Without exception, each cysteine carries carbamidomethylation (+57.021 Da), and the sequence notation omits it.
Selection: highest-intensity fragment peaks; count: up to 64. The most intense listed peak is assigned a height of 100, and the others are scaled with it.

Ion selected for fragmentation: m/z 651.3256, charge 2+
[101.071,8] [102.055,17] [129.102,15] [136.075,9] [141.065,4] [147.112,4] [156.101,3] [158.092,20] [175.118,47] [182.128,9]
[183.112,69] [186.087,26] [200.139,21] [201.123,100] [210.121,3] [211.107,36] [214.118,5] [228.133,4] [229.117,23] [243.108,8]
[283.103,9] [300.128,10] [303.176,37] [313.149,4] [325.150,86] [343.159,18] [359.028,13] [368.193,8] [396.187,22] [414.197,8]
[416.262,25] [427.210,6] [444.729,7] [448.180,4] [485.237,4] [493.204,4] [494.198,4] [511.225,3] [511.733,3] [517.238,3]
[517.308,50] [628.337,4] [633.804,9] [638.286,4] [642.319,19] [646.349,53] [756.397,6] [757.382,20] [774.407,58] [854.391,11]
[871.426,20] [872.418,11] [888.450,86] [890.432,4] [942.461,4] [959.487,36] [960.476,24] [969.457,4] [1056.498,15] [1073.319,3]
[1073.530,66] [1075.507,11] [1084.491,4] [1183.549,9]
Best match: Q(deam)VNANQETLQR, very strong
PTMs: deamidation on Q1 | Theoretical neutral mass: 1300.6371 Da | Share of listed intensity explained: 76% | Bond coverage: 9 of 10 | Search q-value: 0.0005 | Source protein: Vacuolar proton translocating ATPase 100 kDa subunit (vatM, Q54E04) | Position in protein: 116-126 | Protein's organism: Dictyostelium discoideum | Neutral mass: 1300.637 Da
Ion assignments: 201.123 a2; 325.150 b3-H2O; 888.450 y7; 1073.530 y9; 774.407 y6; 646.349 y5; 517.308 y4; 175.118 y1; 303.176 y2; 959.487 y8; 211.107 b2-H2O; 186.087 int NA; 416.262 y3; 229.117 b2; 396.187 b4-H2O; 757.382 y6-NH3; 158.092 y1-NH3; 871.426 y7-NH3; 642.319 p-H2O 2+; 343.159 b3; 102.055 a1; 1056.498 y9-NH3; 300.128 int NAN; 243.108 int NQ; 101.071 immonium Q; 414.197 b4; 444.729 y7 2+; 756.397 y6-H2O; 214.118 int VN; 628.337 y5-H2O; 942.461 y8-NH3; 638.286 b6-H2O

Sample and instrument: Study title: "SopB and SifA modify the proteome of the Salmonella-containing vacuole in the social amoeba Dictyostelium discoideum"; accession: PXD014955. The study covers Dictyostelium discoideum and Salmonella enterica subsp. enterica serovar Typhimurium str. 14028S. The study asks how the Salmonella Typhimurium effectors SopB and SifA remodel the Salmonella-containing vacuole in the amoeba Dictyostelium discoideum. Fractions enriched in the vacuoles were isolated from amoebae infected with wild-type, sopB or sifA bacteria and analysed by gel-fractionated shotgun proteomics. Conditions of this sample: fraction: gel slice 4. Cleaved with trypsin. How were the spectra acquired? On Q Exactive, using HCD.